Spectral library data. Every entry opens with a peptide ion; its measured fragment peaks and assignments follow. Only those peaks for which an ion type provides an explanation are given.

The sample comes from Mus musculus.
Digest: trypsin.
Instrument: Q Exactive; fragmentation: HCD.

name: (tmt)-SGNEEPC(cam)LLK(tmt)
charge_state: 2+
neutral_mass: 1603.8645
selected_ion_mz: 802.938
mz_values: [230.095,230.170,258.091,289.207,317.202,371.174,374.223,376.275,488.266,489.359,589.314,602.443,617.308,718.355,746.350,762.473,793.934,794.425,859.526,970.557,975.438,988.568,1003.433,1088.523,1116.517,1229.602,1288.677]
intensity_values: [5,100,12,7,18,11,9,67,17,25,22,13,38,29,72,7,11,12,75,6,9,10,18,11,19,13,7]
ion: ["internal PC(cam)-CO","intact tag","internal PC(cam)","a1+","b1+","internal PC(cam)L","b2+","y1+","b3+","y2+","a4+","y3+","b4+","a5+","b5+","y4+","precursor-H2O++","precursor-NH3++","y5+","y6-H2O+","a7+","y6+","b7+","a8+","b8+","b9+","y9+"]
Assignment confidence: confident

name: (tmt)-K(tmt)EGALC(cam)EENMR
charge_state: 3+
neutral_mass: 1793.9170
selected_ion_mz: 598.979
mz_values: [102.055,104.053,133.043,158.092,175.119,230.170,358.739,420.202,422.768,479.310,549.243,559.326,623.847,688.367,745.389,838.317,1079.457]
intensity_values: [24,15,16,19,82,100,19,17,26,22,18,21,26,24,19,16,17]
ion: ["immonium E","immonium M","immonium C(cam)","y1-NH3+","y1+","intact tag","b2++","y3+","b4++","b5++","y4+","b6++","b7++","b8++","b9++","y6+","y9+"]
Assignment confidence: confident

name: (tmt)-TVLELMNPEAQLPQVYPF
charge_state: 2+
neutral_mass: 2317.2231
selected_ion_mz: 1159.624
mz_values: [101.071,136.076,198.124,226.118,227.102,230.170,263.139,298.140,325.186,426.199,430.286,488.250,543.369,672.412,785.495,916.536,1030.585,1256.679,1327.710,1455.766]
intensity_values: [13,10,13,100,25,91,75,19,78,34,21,12,16,58,65,52,100,13,12,13]
ion: ["immonium Q","immonium Y","internal PQ-CO","internal PQ","internal PE","intact tag","y2+","internal PEA","internal PQV","y3+","b2+","internal PQVY","b3+","b4+","b5+","b6+","b7+","b9+","b10+","b11+"]
Assignment confidence: probable

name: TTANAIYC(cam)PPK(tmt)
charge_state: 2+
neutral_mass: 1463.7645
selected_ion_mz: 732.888
mz_values: [133.043,136.076,158.092,175.108,185.092,186.087,203.102,230.170,256.129,257.124,269.124,287.135,299.171,324.100,358.172,370.172,376.275,388.182,441.209,442.193,459.220,473.328,552.370,570.381,730.411,893.475,1006.557]
intensity_values: [7,9,5,6,14,18,10,39,9,15,5,6,6,6,8,5,94,5,8,8,15,43,7,100,29,19,6]
ion: ["immonium C(cam)","immonium Y","internal AN-CO","a2+","b2-H2O+","internal AN","b2+","intact tag","b3-H2O+","internal ANA","internal TAN-H2O","internal TAN","internal NAI","internal YC(cam)","internal TANA","b4-H2O+","y1+","b4+","b5-H2O+","b5-NH3+","b5+","y2+","y3-H2O+","y3+","y4+","y5+","y6+"]
Assignment confidence: confident